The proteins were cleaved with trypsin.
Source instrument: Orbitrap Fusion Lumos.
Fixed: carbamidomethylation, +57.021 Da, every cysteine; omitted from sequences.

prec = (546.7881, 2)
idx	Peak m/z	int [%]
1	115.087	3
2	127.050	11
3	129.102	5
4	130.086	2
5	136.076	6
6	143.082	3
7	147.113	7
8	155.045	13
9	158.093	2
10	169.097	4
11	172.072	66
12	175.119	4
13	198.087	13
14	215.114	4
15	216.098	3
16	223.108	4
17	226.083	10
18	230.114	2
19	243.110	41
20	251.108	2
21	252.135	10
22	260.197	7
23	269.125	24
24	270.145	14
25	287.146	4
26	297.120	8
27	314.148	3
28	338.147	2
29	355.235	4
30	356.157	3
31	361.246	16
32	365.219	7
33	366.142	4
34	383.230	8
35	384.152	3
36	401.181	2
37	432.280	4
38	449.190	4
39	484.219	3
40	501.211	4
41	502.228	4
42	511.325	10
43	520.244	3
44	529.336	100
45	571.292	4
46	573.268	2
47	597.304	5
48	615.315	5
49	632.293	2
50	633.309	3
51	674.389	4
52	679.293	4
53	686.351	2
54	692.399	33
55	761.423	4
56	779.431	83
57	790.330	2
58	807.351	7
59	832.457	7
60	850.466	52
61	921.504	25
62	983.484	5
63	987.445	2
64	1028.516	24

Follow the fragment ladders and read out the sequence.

The precursor m/z of 546.7881 at charge 2+ translates to a neutral mass of 1091.562 Da.

Reading the y ions from the C-terminus, with water plus a proton (19.018) as the start:
y1 147.113: +128.095 = K
y2 260.197: +113.084 = L/I
y3 361.246: +101.049 = T
y4 432.280: +71.034 = A
y5 529.336: +97.056 = P
y6 692.399: +163.063 = Y
y7 779.431: +87.032 = S
y8 850.466: +71.035 = A
y9 921.504: +71.038 = A
Mass difference, last y ion to MH+: 171.06 = a mass that would fit G + N

b ladder, read from the N-terminal end, beginning with a proton (1.007):
b2 172.072: +171.065 = a mass that would fit G + N
b3 243.110: +71.038 = A
b4 314.148: +71.038 = A
b5 401.181: +87.033 = S

The steps fix (171.065 Da)AASYPATLK, where a mass stands for residues that they leave open. Leu and Ile weigh the same, so both are written L.

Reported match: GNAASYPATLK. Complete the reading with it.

Gap 171.065 -> GN (171.064)
Whole peptide: calculated 1091.561 Da, measured 1091.562.

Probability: 0.99
Labelled peaks: 115.087 = internal AA-CO, 129.102 = y(1)-H2O, 130.086 = y(1)-NH3, 136.076 = immonium Y, 143.082 = internal AA, 147.113 = y(1), 155.045 = b(2)-NH3, 169.097 = internal PA, 172.072 = b(2), 215.114 = a(3), 226.083 = b(3)-NH3, 230.114 = internal AAS, 243.110 = b(3), 252.135 = internal PAT-H2O, 260.197 = y(2), 270.145 = internal PAT, 297.120 = b(4)-NH3, 314.148 = b(4), 361.246 = y(3), 383.230 = internal PATL, 384.152 = b(5)-NH3, 401.181 = b(5), 432.280 = y(4), 511.325 = y(5)-H2O, 529.336 = y(5), 674.389 = y(6)-H2O, 692.399 = y(6), 761.423 = y(7)-H2O, 779.431 = y(7), 832.457 = y(8)-H2O, 850.466 = y(8), 921.504 = y(9)